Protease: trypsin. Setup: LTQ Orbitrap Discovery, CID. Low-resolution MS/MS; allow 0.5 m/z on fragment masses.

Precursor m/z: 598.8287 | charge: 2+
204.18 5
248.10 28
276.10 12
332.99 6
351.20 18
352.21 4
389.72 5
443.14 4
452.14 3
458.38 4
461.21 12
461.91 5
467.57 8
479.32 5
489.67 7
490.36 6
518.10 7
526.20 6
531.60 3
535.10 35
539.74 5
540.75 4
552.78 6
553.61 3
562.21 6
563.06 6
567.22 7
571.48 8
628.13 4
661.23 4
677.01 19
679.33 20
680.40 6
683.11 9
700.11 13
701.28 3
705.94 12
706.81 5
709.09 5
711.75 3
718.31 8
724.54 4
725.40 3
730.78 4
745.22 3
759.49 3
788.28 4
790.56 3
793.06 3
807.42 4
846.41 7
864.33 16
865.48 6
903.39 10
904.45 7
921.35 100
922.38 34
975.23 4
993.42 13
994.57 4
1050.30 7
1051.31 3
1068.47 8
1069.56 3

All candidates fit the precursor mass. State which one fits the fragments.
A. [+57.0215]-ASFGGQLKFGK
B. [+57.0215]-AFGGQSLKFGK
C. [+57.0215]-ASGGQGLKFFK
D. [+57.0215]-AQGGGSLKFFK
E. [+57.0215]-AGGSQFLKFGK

B, i.e. [+57.0215]-AFGGQSLKFGK. Matched ions (b and y): 11 for A, 19 for B, 8 for C, 7 for D and 11 for E.

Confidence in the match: 85%
Assigned peaks:
y2: 204.18
a2: 248.10
b2: 276.10
y3: 351.20
y3 M+1: 352.21
y4-H2O or y9(2+): 461.21
y4: 479.32
b5: 518.10
y10(2+): 535.10
y6-H2O: 661.23
y6: 679.33
y6 M+1: 680.40
b7-H2O: 700.11
b7: 718.31
y7: 807.42
y8: 864.33
y8 M+1: 865.48
y9-H2O: 903.39
y9: 921.35
y9 M+1: 922.38
b9: 993.42
b9 M+1: 994.57
y10: 1068.47
y10 M+1: 1069.56